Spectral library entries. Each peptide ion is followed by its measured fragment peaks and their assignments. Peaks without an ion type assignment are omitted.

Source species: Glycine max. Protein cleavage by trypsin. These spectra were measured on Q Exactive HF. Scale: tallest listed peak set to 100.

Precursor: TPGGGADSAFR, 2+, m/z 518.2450
ion 837.383: 100 "y9"
ion 171.113: 45 "a2"
ion 480.256: 27 "y4"
ion 155.081: 26 "int. PG"
ion 780.363: 25 "y8"
ion 199.107: 21 "b2"
ion 467.724: 20 "y10(2+)"
ion 175.119: 20 "y1"
ion 74.061: 18 "a1"
ion 127.087: 14 "int. PG-CO"
ion 595.283: 12 "y5"
ion 723.339: 9 "y7"
ion 120.081: 9 "Imm-F"
ion 238.119: 8 "b3-H2O"
ion 212.103: 8 "int. PGG"
ion 666.317: 4 "y6"
ion 158.092: 4 "y1-NH3"
ion 820.361: 3 "y9-NH3"
ion 269.125: 3 "int. PGGG"
ion 305.159: 3 "y2-NH3"
ion 101.072: 3 "int. GA-CO"
ion 181.097: 3 "b2-H2O"
ion 256.128: 3 "b3"
ion 129.065: 2 "int. GA"
ion 244.093: 2 "int. GAD"
P(correct): 0.99